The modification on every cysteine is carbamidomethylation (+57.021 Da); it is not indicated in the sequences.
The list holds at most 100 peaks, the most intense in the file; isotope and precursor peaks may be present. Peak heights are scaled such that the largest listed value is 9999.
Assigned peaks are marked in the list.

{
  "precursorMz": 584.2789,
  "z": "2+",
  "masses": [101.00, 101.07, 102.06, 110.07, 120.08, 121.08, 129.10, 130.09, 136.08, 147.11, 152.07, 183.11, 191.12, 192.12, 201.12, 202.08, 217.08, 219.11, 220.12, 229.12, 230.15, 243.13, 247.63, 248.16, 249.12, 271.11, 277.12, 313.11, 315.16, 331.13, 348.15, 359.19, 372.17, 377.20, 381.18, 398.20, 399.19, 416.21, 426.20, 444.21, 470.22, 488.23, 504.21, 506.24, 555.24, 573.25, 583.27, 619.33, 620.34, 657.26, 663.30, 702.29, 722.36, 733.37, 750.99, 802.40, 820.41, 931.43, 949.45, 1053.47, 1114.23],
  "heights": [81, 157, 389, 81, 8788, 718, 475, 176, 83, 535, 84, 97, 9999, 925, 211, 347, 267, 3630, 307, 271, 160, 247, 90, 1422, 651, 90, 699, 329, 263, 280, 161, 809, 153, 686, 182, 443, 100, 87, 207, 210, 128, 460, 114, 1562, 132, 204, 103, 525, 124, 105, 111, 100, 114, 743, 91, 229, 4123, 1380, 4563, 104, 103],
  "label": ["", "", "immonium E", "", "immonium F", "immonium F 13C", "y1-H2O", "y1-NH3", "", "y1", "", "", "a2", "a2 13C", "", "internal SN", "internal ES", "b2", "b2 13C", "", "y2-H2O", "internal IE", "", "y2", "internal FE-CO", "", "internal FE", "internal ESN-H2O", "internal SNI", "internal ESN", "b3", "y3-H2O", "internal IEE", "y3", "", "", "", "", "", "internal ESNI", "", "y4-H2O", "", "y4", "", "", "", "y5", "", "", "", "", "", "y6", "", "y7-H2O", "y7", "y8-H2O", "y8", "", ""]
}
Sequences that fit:
1) AFESNIEETK [firm, 99%]
Monoisotopic mass: 1166.5455 Da
Error: -2.0 ppm
Share of listed intensity explained: 92%
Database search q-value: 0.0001
From protein: Apolipoprotein A-Ia (apoa1a, O42363)
Position in protein: 171-180
Taxon: Danio rerio
Neutral mass: 1166.543 Da

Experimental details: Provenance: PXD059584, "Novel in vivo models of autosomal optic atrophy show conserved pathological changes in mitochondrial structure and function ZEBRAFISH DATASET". The sample derives from Danio rerio. Sample conditions: material: larval heads. The protease here was trypsin. Source instrument: Q Exactive. Fragments with a clear isotope pattern were recalculated as singly charged ions.